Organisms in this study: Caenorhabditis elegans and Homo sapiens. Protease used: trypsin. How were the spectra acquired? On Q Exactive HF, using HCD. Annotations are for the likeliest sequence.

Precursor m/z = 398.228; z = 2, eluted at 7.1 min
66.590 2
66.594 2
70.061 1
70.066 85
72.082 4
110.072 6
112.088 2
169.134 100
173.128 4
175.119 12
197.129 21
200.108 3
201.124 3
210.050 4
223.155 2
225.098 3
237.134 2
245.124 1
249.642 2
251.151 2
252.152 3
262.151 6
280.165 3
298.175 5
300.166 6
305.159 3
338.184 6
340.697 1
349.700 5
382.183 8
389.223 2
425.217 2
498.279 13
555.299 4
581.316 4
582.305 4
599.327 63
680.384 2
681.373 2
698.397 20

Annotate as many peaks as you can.
175.119 = y1; 262.151 = y2; 498.279 = y4; 249.642 = y4(2+); 599.327 = y5; 300.166 = y5(2+); 698.397 = y6; 349.700 = y6(2+); 197.129 = b2; 298.175 = b3; 245.124 = y2-NH3; 382.183 = y3-NH3; 581.316 = y5-H2O; 582.305 = y5-NH3; 680.384 = y6-H2O; 681.373 = y6-NH3; 340.697 = y6-H2O(2+); 280.165 = b3-H2O; 169.134 = a2; 389.223 = prec-H2O(2+); 173.128 = int. VT-CO; 201.124 = int. VT; 225.098 = int. HS; 237.134 = int. VH; 338.184 = int. TVH; 425.217 = int. TVHS; 70.066 = Imm-P; 72.082 = Imm-V; 110.072 = Imm-H; 112.088 = Imm-R-NH3

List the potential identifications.
PVTVHSR
Probability correct: 0.98
Lower-ranked matches: n/a

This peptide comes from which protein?
Large ribosomal subunit protein eL19 (rpl-19, O02639, Caenorhabditis elegans), residues 54 to 60; the same sequence is also encoded elsewhere (other genes: 1).

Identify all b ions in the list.
b2 and b3.

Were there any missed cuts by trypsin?
Missed cleavages: none.

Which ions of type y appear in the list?
y1, y2, y4, y5 and y6.